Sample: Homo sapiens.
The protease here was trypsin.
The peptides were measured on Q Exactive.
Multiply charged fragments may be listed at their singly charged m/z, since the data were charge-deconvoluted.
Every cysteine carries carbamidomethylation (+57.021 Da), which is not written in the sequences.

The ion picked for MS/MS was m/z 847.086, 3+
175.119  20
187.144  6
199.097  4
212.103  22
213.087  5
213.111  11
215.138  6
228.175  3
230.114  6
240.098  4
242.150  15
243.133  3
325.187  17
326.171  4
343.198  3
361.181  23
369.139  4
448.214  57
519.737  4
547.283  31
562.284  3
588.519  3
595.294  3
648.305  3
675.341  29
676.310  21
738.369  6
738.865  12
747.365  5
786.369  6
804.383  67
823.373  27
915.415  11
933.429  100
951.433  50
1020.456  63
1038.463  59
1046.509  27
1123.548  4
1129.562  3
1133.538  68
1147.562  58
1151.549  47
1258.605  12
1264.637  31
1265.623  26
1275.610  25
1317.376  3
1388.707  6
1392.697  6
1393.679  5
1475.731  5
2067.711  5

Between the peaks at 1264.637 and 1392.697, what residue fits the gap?
Subtraction gives 128.060, which matches the residue mass of glutamine (Q) (128.059).

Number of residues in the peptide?
22 amino acid residues.

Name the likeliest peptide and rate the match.
[Gln->pyro-Glu]-QALNEHFQSILQTLEEQVSGER
Confidence in the match: very strong, 99%

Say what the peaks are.
175.119 -> y1, 187.144 -> internal TL-CO, 212.103 -> internal QT-H2O, 215.138 -> internal TL, 230.114 -> internal QT, 242.150 -> internal LQ, 243.133 -> internal LE, 325.187 -> internal LQT-H2O, 343.198 -> internal LQT, 361.181 -> y3, 448.214 -> y4, 519.737 -> b9 2+, 547.283 -> y5, 675.341 -> y6, 676.310 -> b6, 738.369 -> b13-H2O 2+, 738.865 -> b13-NH3 2+, 747.365 -> b13 2+, 786.369 -> y7-H2O, 804.383 -> y7, 823.373 -> b7, 915.415 -> y8-H2O, 933.429 -> y8, 951.433 -> b8, 1020.456 -> b9-H2O, 1038.463 -> b9, 1046.509 -> y9, 1123.548 -> a10, 1129.562 -> y10-H2O, 1133.538 -> b10-H2O, 1147.562 -> y10, 1151.549 -> b10, 1258.605 -> y11-NH3, 1264.637 -> b11, 1275.610 -> y11, 1388.707 -> y12, 1392.697 -> b12, 1475.731 -> b13-H2O

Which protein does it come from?
Amyloid beta precursor like protein 1 (APLP1, P51693), residues 348 to 369.

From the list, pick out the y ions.
y1, y3, y4, y5, y6, y7, y8, y9, y10, y11 and y12.

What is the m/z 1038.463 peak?
m/z 1038.463 is b9: the first 9 residues (QALNEHFQS), charge 1+.